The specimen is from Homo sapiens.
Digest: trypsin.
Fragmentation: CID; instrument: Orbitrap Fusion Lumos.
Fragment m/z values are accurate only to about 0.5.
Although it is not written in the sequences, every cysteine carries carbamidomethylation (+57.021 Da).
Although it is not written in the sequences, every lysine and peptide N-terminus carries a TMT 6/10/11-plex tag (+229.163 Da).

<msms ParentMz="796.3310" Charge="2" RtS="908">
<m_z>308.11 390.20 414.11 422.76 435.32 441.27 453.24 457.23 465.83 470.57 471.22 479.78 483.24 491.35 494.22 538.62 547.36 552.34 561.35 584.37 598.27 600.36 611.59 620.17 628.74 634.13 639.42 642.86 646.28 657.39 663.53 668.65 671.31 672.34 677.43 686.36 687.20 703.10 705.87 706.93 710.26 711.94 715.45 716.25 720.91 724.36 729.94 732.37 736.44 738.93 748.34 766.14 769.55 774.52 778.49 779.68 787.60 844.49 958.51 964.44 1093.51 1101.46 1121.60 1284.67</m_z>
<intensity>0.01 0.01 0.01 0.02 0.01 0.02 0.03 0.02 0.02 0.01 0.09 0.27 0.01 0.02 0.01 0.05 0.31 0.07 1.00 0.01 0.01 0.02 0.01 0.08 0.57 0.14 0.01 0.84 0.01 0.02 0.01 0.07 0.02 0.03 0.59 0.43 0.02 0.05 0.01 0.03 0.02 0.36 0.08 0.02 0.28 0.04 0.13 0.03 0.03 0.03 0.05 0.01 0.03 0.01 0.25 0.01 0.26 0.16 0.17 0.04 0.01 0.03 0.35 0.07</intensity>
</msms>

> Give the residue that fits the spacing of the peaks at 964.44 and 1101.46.
Observed 137.02, residue mass 137.06, matched to histidine (H).

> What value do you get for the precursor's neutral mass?
It is 1590.647 Da, since (m/z − 1.00728) × 2 gives that value.

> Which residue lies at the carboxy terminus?
Aspartate [D].

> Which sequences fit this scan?
CTHSENYYSSD
Probability: 99%

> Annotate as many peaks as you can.
* 471.22 = y4
* 748.34 = y6 +NY
* 964.44 = y8 +SE
* 1101.46 = y9 +H
* 491.35 = b2 +CT
* 715.45 = b4 +HS
* 844.49 = b5 +E
* 422.76 = b5 2+
* 958.51 = b6 +N
* 479.78 = b6 2+
* 1121.60 = b7 +Y
* 561.35 = b7 2+
* 1284.67 = b8 +Y
* 642.86 = b8 2+
* 686.36 = b9 2+ +S
* 729.94 = b10 2+ +S
* 453.24 = y4-H2O
* 720.91 = b10-H2O 2+
* 787.60 = p-H2O 2+
* 716.25 = b4 isotope